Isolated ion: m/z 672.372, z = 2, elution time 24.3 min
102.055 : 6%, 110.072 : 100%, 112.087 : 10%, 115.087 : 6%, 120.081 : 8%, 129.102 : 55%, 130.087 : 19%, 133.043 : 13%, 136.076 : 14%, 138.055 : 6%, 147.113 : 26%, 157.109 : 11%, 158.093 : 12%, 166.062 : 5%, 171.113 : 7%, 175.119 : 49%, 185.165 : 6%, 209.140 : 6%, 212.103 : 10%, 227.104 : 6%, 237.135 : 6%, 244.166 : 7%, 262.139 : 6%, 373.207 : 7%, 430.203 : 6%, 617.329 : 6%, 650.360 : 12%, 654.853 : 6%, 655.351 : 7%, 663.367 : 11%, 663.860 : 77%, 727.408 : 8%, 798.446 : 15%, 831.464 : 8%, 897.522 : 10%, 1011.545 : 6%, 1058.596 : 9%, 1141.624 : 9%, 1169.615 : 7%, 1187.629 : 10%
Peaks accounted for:
102.055,E immonium
112.087,R-NH3 immonium
157.109,y1-H2O
158.093,y1-NH3
175.119,y1
430.203,y4-NH3
617.329,y6
663.367,p-H2O^2
663.860,p-NH3^2
727.408,b6
798.446,b7
831.464,y8
897.522,b8
1011.545,b9
1058.596,y10
1141.624,a11
1169.615,b11
1187.629,y11
Best match: RENLTLAVNSAR 99%
PTMs: none | Molecular formula: C55H98N20O19 | Share of listed intensity explained: 44% | Cleavages seen: 8 of 11 | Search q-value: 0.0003

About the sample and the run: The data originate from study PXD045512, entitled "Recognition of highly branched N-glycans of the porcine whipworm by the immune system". The sample is from Trichuris suis. The sample was digested using trypsin. MS used: Q Exactive.